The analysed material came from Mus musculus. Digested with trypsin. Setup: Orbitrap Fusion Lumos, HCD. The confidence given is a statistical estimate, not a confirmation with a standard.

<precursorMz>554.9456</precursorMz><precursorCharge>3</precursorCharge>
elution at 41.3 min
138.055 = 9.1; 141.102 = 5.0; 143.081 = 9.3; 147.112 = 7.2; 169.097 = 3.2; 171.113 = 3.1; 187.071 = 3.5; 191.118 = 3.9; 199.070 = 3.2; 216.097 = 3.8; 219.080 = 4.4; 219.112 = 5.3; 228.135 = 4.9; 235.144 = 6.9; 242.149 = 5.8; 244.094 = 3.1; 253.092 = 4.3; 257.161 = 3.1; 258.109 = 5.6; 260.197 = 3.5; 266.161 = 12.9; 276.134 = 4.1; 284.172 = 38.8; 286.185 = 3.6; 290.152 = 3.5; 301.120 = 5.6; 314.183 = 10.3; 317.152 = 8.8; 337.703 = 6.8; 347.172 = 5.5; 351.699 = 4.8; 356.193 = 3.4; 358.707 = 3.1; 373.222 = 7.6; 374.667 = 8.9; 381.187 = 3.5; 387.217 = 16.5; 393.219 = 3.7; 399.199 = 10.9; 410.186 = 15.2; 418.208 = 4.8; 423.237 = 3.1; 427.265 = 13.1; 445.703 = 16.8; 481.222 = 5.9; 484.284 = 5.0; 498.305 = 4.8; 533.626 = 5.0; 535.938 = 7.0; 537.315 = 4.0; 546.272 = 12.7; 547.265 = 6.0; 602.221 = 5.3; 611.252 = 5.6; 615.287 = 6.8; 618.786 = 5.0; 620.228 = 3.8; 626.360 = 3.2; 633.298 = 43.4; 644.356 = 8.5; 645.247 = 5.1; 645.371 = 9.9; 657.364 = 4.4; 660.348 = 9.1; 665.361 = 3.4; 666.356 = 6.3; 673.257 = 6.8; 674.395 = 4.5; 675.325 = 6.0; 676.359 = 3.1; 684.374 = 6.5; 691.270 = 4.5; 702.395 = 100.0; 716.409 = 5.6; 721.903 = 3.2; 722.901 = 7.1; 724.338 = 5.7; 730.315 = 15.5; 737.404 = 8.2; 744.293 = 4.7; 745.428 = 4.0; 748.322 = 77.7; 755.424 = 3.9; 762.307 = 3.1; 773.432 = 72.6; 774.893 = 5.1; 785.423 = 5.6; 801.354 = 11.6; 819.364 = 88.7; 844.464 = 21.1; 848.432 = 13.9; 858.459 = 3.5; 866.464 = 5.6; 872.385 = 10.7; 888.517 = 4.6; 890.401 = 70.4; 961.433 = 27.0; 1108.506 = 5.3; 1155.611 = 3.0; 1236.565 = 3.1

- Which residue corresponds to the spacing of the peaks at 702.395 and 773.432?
  With a residue mass of 71.037, alanine (A) matches the gap of 71.037.

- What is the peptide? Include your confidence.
  K(gg)AIGAFAAADSFDHK
Posterior probability: 99%

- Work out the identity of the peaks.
  147.112 y1
284.172 y2
399.199 y3
546.272 y4
633.298 y5
317.152 y5++
748.322 y6
374.667 y6++
819.364 y7
410.186 y7++
890.401 y8
445.703 y8++
961.433 y9
481.222 y9++
1108.506 y10
1236.565 y12
618.786 y12++
675.325 y13++
314.183 b2
427.265 b3
484.284 b4
702.395 b6
351.699 b6++
773.432 b7
387.217 b7++
844.464 b8
266.161 y2-H2O
381.187 y3-H2O
615.287 y5-H2O
730.315 y6-H2O
801.354 y7-H2O
872.385 y8-H2O
537.315 b5-H2O
684.374 b6-H2O
755.424 b7-H2O
286.185 a2
674.395 a6
143.081 internal-AA
171.113 internal-IG
187.071 internal-AD
191.118 internal-AF-CO
219.112 internal-AF
242.149 internal-AIG
253.092 internal-DH
258.109 internal-AAD
276.134 internal-GAF
290.152 internal-AFA
347.172 internal-GAFA

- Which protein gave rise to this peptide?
  Parvalbumin alpha (Pvalb, P32848), residues 14 to 28.

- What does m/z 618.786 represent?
  m/z 618.786 is labelled y12++, which refers to the last 12 residues (GAFAAADSFDHK), charge 2+.

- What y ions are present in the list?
  y1, y2, y3, y4, y5, y6, y7, y8, y9, y10, y12 and y13.